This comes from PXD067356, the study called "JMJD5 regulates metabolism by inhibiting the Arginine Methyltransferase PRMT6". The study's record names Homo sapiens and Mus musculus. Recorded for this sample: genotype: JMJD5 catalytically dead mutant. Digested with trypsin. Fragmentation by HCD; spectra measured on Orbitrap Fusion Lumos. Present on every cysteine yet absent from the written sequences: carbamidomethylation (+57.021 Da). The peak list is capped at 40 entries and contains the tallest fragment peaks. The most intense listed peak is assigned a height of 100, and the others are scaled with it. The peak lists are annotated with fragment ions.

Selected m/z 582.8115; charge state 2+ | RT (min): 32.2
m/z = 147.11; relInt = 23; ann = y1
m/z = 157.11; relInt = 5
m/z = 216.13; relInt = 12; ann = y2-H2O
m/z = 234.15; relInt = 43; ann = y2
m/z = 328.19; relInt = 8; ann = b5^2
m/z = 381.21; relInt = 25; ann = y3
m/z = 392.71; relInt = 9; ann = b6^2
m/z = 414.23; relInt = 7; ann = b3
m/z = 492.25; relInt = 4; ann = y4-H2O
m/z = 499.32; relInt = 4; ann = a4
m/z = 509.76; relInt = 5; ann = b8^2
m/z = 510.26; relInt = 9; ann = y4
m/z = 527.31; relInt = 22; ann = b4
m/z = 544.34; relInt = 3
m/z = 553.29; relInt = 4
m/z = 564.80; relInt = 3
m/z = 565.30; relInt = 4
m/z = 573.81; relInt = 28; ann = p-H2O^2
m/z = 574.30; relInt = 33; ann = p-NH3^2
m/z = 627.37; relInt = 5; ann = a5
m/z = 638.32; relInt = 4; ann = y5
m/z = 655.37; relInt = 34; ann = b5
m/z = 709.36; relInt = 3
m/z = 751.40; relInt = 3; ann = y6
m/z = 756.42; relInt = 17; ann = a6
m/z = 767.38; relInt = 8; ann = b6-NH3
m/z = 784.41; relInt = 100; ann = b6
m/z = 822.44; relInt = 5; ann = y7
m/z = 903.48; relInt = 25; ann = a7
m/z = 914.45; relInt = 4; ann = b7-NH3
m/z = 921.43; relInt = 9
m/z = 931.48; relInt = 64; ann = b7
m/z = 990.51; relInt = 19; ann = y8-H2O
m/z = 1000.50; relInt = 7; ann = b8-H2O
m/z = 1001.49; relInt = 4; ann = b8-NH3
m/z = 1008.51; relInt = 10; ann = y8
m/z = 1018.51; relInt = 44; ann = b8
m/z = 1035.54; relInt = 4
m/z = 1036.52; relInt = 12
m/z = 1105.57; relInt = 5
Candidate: RWALQEFSK
Posterior probability: 0.99
PTMs: none | Molecular formula: C54H81N15O14 | Calculated monoisotopic mass: 1163.6087 Da | Bonds covered: 8 of 8 | Organism: Homo sapiens | Measured neutral mass: 1163.608 Da | Stretches of unproven order: none